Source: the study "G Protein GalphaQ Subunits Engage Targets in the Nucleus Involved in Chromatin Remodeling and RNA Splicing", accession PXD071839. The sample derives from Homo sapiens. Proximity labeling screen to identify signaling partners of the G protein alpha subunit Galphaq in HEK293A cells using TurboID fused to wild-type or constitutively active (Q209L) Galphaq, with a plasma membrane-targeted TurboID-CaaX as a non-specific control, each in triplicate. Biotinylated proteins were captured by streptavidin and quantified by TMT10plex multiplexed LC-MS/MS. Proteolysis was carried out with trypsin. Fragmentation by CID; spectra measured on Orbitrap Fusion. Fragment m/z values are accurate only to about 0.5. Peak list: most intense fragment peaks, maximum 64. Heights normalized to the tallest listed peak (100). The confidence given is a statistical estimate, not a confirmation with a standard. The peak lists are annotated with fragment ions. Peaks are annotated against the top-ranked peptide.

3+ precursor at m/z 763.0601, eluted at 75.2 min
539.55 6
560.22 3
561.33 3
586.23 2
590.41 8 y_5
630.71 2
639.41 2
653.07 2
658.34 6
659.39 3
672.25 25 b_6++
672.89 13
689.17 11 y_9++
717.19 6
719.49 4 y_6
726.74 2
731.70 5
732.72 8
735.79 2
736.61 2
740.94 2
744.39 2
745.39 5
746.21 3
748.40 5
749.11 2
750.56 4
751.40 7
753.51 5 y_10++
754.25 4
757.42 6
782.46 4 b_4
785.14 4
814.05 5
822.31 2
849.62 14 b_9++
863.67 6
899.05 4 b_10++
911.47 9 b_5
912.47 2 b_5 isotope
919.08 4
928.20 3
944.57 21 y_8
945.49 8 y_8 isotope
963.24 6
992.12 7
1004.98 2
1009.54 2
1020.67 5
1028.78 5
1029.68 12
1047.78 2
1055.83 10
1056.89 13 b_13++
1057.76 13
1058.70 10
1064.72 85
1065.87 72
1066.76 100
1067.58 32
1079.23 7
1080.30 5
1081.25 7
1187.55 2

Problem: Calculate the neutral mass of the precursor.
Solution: Mass (neutral) 2286.158 Da, computed as (m/z − 1.00728) × 3.

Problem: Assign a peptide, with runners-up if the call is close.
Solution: (tmtpro)-GC(cam)MEEK(tmtpro)PQEVQTSR
Probability correct: 0.99